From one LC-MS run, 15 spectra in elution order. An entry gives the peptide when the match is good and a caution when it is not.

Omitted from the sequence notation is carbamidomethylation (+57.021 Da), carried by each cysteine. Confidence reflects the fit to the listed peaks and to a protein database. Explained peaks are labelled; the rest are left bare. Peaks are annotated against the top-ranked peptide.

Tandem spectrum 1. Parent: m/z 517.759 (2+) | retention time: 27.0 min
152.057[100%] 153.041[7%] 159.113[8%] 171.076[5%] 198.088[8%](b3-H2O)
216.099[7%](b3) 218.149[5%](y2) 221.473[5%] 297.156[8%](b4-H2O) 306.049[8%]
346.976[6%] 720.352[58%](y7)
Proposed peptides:
#1 GASVSAQSEAK | 0.90
Modified residues: none
Theoretical neutral mass: 1033.5040 Da
Explained intensity: 38%
Protein match: Transcriptional regulator, GntR family (SPO3470, Q5LMU2)
Taxon: Ruegeria pomeroyi
Order not fixed by the main ion series: G1-S3, S5-E9, A10-K11

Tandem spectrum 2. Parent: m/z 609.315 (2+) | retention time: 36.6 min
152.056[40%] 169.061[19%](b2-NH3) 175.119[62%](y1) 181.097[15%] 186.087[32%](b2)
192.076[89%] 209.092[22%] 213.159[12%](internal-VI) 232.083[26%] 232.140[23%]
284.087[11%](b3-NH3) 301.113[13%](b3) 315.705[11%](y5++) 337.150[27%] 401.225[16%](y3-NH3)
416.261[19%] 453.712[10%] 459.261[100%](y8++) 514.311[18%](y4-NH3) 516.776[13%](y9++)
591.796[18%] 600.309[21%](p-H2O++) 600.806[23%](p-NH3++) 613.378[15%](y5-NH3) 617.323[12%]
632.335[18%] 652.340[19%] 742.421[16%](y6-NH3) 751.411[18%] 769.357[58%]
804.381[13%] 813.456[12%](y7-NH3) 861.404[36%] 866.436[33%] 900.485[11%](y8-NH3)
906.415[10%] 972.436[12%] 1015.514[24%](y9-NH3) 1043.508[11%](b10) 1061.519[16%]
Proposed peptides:
#1 GQDSAEVISRR | 0.90
Modified residues: none
Theoretical neutral mass: 1216.6160 Da
Explained intensity: 45%
Protein match: Guanylate kinase (gmk, Q5LS25)
Taxon: Ruegeria pomeroyi
Order not fixed by the main ion series: G1-Q2, S4-E6, V7-R10

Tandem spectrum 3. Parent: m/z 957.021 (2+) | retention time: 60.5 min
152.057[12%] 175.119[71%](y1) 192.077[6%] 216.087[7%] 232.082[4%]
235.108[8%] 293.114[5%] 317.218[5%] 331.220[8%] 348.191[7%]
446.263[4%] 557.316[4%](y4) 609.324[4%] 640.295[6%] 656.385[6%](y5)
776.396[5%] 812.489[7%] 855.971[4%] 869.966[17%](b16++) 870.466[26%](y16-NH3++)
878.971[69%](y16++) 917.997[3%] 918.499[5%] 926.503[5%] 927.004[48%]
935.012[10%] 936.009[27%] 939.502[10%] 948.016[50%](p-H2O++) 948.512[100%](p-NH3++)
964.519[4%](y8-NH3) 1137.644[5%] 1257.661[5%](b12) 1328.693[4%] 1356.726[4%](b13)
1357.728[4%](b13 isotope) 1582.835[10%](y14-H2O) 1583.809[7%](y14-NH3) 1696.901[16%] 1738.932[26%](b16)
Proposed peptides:
#1 RVGGATYQVPVEVRPER | 0.65

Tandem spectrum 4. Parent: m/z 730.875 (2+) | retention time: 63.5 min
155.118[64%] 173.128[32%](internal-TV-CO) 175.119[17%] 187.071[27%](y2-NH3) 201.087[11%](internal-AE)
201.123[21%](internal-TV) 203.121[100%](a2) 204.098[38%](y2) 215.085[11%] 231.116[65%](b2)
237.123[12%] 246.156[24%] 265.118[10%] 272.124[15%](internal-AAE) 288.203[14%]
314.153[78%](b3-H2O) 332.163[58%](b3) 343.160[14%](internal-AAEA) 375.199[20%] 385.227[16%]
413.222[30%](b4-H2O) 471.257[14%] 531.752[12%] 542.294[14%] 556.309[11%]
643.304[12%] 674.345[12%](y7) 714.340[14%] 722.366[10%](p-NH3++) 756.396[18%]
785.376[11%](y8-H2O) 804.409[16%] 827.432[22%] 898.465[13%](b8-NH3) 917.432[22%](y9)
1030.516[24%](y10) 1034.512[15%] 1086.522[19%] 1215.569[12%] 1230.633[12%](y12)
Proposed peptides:
#1 VMTVLNEKAAEAAN | 0.90
Modified residues: none
Theoretical neutral mass: 1459.7341 Da
Explained intensity: 62%
Protein match: Large ribosomal subunit protein uL29 (rpmC, Q5LW50)
Taxon: Ruegeria pomeroyi
Order not fixed by the main ion series: V1-M2, N6-E7, K8-A12, A13-N14

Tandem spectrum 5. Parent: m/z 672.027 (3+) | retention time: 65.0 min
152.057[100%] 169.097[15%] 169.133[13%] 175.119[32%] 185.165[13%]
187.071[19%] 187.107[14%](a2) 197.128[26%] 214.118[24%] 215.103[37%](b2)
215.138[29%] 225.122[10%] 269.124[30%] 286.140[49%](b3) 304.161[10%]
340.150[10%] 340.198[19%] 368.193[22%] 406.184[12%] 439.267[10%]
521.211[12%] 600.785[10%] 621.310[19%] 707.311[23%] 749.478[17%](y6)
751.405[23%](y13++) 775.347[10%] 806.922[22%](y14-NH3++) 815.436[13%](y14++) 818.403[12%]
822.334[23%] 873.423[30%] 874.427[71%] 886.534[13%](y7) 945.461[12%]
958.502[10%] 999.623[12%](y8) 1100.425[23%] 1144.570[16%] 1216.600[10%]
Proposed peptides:
#1 VDAVQGDCAVLHHVIRPK | 0.90
Modified residues: only the fixed ones
Theoretical neutral mass: 2013.0578 Da
Explained intensity: 23%
Protein match: Surface antigen domain-containing protein (SPO0876a, V5UZ05)
Taxon: Ruegeria pomeroyi
Order not fixed by the main ion series: V1-D2, G6-V10, H13-K18

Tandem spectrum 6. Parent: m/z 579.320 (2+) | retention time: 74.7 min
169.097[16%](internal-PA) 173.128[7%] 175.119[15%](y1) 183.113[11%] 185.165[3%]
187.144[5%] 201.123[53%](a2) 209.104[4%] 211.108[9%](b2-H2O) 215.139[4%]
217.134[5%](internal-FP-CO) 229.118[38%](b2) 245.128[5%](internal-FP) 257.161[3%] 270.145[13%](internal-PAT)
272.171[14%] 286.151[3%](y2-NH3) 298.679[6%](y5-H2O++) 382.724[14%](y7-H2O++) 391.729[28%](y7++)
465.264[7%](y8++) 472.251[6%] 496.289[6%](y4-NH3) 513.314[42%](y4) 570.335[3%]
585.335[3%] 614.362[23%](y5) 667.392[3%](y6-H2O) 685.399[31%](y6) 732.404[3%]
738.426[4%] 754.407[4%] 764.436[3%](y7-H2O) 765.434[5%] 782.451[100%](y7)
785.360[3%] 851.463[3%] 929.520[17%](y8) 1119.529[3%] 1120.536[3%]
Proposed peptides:
#1 EVFPATPLQR | 0.99
Modified residues: none
Theoretical neutral mass: 1156.6241 Da
Explained intensity: 83%
Protein match: L-threonine dehydratase (ilvA, Q5LWG1)
Taxon: Ruegeria pomeroyi
Order not fixed by the main ion series: E1-V2, P7-Q9

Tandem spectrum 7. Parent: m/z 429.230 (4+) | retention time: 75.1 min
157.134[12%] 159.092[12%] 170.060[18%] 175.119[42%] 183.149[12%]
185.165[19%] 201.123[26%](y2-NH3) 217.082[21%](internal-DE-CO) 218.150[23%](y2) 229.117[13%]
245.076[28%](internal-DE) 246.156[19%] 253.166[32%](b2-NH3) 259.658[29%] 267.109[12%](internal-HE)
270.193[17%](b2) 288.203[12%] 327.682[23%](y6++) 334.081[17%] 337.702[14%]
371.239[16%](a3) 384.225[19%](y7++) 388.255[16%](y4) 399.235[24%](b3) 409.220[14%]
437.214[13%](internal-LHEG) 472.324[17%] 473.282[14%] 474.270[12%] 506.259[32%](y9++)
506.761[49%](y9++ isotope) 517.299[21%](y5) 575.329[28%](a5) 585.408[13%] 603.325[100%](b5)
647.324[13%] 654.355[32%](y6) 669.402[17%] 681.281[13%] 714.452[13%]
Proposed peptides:
#1 LREFGVDELHEGIAK picked at isotope +1 | 0.90
Modified residues: none
Theoretical neutral mass: 1711.8893 Da
Explained intensity: 61%
Order not fixed by the main ion series: L1-R2, F4-G5, D7-E8, G12-I13, A14-K15

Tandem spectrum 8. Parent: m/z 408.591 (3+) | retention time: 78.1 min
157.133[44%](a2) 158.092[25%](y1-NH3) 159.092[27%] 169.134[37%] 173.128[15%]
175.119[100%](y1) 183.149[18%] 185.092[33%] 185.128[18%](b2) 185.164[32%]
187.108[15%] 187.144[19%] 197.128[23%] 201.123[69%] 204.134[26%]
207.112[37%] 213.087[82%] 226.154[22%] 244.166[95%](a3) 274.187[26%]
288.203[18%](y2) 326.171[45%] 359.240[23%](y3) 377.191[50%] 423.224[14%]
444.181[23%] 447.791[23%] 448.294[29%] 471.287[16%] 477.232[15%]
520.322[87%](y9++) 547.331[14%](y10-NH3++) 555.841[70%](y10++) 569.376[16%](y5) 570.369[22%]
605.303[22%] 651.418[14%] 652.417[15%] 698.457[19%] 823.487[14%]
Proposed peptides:
#1 LASLRNPLAIR | 0.99
Modified residues: none
Theoretical neutral mass: 1222.7510 Da
Explained intensity: 39%
Protein match: Peptidase, M50 family (SPO2714, Q5LPY2)
Taxon: Ruegeria pomeroyi
Order not fixed by the main ion series: S3-N6, P7-L8

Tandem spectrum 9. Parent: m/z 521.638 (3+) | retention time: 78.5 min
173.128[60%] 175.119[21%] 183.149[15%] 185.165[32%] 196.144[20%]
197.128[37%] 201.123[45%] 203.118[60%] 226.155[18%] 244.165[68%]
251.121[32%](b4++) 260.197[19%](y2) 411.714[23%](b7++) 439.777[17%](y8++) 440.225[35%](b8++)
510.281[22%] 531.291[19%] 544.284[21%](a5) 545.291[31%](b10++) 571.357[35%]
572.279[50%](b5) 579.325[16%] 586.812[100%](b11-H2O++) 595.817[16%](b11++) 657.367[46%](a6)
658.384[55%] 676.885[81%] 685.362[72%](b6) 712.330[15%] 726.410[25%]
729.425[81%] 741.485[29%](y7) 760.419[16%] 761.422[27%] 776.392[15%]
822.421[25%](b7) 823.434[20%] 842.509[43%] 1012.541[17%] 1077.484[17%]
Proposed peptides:
#1 DRTQAIHGPLTLLK | 0.99
Modified residues: none
Theoretical neutral mass: 1561.8940 Da
Explained intensity: 37%
Protein match: DNA gyrase subunit B (gyrB, Q5LWU8)
Taxon: Ruegeria pomeroyi
Order not fixed by the main ion series: D1-Q4, P9-L10, L13-K14
Likely co-fragmented peptide: SLIASPLVSR, charge 2, m/z 521.82; its peaks: y1 175.119, b2 201.123, y5 571.357, y6 658.384, y7 729.425, y8 842.509

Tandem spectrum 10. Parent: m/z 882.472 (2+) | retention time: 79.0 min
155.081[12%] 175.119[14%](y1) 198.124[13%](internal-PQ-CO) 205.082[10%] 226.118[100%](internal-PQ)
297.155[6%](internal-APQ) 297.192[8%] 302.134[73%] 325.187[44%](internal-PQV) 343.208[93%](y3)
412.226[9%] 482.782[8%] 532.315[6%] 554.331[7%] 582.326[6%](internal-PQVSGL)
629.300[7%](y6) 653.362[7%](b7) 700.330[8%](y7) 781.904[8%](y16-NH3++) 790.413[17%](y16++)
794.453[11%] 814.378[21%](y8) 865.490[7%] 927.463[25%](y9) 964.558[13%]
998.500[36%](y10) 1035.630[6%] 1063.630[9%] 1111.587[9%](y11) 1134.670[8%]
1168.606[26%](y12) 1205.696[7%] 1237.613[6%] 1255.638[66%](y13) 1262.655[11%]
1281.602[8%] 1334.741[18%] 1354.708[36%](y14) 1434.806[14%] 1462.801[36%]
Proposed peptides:
#1 LAPQVSGLALNANGDPAR | 0.99
Modified residues: none
Theoretical neutral mass: 1762.9326 Da
Explained intensity: 66%
Protein match: Molybdenum cofactor guanylyltransferase (mobA, Q5LX91)
Taxon: Ruegeria pomeroyi
Order not fixed by the main ion series: L1-A2, P3-Q4, N13-D15, P16-A17

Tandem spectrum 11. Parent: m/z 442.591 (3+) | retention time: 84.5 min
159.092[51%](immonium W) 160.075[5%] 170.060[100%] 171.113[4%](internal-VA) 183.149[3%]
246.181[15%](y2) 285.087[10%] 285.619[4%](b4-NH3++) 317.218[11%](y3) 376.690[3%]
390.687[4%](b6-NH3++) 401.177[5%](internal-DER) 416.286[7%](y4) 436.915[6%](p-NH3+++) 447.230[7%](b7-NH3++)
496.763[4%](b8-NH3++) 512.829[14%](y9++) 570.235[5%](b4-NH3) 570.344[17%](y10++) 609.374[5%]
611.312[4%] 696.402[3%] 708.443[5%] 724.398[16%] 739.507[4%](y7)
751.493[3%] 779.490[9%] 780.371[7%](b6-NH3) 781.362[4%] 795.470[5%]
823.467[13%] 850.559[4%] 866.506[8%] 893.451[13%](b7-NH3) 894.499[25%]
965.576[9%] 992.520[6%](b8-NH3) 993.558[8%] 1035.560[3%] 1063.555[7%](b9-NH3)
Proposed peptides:
#1 WDERPLLVAVK | 0.99
Modified residues: none
Theoretical neutral mass: 1324.7503 Da
Explained intensity: 44%
Protein match: 3-methylmercaptopropionyl-CoA ligase (dmdB, Q5LRT0)
Taxon: Ruegeria pomeroyi
Order not fixed by the main ion series: E3-R4, P5-L7, V10-K11

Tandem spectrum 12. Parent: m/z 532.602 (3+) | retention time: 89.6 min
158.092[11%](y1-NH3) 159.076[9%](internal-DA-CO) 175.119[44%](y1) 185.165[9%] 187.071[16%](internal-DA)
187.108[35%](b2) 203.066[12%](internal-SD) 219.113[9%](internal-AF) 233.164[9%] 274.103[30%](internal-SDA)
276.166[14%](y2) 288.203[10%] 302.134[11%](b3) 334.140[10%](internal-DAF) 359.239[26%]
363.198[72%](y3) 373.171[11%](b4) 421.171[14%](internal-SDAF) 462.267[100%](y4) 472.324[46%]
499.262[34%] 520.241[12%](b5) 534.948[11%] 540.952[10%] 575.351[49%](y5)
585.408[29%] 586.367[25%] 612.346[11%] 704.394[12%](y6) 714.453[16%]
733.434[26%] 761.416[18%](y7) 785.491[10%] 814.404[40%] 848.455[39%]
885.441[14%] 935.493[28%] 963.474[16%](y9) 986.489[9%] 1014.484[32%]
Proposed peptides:
#1 VSDAFLDSGEIVSTR | 0.99
Modified residues: none
Theoretical neutral mass: 1594.7839 Da
Explained intensity: 54%
Protein match: Carboxyl-terminal protease family protein (SPO3812, Q5LLV9)
Taxon: Ruegeria pomeroyi
Order not fixed by the main ion series: V1-S2, D7-S8

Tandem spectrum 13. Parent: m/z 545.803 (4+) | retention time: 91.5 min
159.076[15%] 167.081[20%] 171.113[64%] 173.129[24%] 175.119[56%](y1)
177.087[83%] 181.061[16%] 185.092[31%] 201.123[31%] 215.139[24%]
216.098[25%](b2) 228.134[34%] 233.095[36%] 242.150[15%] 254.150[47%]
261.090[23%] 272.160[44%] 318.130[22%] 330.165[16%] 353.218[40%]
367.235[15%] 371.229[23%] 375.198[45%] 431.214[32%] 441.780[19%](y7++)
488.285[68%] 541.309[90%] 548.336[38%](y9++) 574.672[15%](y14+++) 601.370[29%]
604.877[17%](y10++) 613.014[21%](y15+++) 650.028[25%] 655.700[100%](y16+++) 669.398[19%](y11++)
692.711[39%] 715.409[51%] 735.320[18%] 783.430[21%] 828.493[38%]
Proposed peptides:
#1 SQQDRLDELNVVERPLLR | 0.90
Modified residues: none
Theoretical neutral mass: 2179.1709 Da
Explained intensity: 22%
Protein match: type I site-specific deoxyribonuclease (hsdR, Q5LPW4)
Taxon: Ruegeria pomeroyi
Order not fixed by the main ion series: S1-Q2, R5-D7, N10-V11, V12-L17
Likely co-fragmented peptide: EMLNILAER, charge 2, m/z 544.79; its peaks: b2 261.090, y3 375.198, y4 488.285, y5 601.370, y6 715.409, y7 828.493

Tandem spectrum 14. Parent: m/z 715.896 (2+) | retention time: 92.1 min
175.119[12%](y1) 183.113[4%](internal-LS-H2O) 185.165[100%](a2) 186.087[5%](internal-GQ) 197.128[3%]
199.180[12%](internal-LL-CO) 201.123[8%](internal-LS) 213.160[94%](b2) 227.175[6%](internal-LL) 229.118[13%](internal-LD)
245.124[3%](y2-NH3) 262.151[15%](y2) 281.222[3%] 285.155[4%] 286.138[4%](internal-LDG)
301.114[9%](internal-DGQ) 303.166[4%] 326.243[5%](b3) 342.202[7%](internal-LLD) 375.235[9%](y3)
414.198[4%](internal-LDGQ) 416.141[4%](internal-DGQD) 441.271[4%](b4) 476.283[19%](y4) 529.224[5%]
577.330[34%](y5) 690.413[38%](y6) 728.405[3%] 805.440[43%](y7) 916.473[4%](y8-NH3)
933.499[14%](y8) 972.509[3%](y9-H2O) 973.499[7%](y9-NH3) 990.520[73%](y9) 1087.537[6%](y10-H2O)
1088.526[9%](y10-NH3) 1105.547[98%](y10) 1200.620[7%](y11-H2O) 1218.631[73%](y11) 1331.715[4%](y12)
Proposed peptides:
#1 VLLDGQDLTTLSR | 0.99
Modified residues: none
Theoretical neutral mass: 1429.7777 Da
Explained intensity: 97%
Protein match: ABC transporter, ATP binding/permease protein (SPO3005, Q5LP45)
Taxon: Ruegeria pomeroyi
Order not fixed by the main ion series: none

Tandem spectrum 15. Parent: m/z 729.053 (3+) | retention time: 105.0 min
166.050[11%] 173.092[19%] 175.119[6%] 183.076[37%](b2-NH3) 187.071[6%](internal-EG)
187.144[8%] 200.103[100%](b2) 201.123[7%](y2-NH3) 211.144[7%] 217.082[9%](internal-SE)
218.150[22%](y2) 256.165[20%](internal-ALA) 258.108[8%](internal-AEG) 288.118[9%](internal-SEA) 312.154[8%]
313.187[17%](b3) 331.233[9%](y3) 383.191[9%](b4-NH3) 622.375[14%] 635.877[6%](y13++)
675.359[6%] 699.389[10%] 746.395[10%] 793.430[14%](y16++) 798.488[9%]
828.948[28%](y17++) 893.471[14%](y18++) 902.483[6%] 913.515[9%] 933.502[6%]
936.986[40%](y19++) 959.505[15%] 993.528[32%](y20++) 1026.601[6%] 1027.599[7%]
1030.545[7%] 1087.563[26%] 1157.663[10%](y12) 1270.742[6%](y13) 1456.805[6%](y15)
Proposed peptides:
#1 AQLSEAEGELGAIRAETGALAK | 0.90
Modified residues: none
Theoretical neutral mass: 2184.1386 Da
Explained intensity: 68%
Protein match: Chromosome partition protein Smc (smc, Q5LNH7)
Taxon: Ruegeria pomeroyi
Order not fixed by the main ion series: A1-Q2, G8-E9, G11-A19, A21-K22

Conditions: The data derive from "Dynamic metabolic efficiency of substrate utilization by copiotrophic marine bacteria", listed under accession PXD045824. Species in the dataset: Alteromonas macleodii and Ruegeria pomeroyi DSS-3. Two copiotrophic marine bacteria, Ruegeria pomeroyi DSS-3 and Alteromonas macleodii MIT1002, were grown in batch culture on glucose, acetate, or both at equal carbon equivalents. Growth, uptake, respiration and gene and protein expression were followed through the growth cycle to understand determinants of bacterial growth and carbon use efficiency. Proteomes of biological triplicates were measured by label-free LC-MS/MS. Peptides were generated by digestion with trypsin. The mass spectrometer was Orbitrap Fusion.